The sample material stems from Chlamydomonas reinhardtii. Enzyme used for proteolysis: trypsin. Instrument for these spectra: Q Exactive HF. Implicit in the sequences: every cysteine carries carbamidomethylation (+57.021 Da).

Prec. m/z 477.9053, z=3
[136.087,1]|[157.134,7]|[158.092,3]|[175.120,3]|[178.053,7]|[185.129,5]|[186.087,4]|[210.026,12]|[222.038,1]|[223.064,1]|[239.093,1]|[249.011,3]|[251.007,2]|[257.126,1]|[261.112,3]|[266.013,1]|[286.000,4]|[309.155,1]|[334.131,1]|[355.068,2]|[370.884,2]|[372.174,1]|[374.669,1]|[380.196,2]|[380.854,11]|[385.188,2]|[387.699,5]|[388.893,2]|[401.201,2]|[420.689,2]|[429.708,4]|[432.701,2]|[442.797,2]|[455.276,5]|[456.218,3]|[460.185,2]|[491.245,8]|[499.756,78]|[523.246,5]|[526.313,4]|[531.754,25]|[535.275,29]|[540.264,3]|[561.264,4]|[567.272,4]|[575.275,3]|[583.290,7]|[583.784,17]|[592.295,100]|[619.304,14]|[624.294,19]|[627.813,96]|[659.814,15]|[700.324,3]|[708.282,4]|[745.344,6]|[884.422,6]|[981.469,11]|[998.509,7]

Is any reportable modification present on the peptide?
Yes. To be listed: oxidation on M7.

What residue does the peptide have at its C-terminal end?
Arginine, i.e. R.

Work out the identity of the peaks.
y1+ +R (175.120) | y6++ (432.701) | y8++ +PT (531.754) | y9++ +A (567.272) | y10++ +N (624.294) | y11++ +A (659.814) | b2+ +LA (185.129) | y1-NH3+ (158.092) | y8-CH4SO+ (998.509) | y8-CH4SO++ (499.756) | y8-NH3++ (523.246) | y9-CH4SO++ (535.275) | y10-CH4SO++ (592.295) | y11-CH4SO++ (627.813) | a2+ (157.134)

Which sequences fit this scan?
LANAPTM(ox)EEQRR
How sure: 99%

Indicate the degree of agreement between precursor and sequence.
theoretical_mz=477.9051; error=+0.3 ppm.

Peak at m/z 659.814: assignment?
The identity of the m/z 659.814 peak is y11++: the last 11 residues (ANAPTMEEQRR), charge 2+.

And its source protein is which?
Betaine lipid synthase (BTA1, Q6DN05), residues 437 to 448.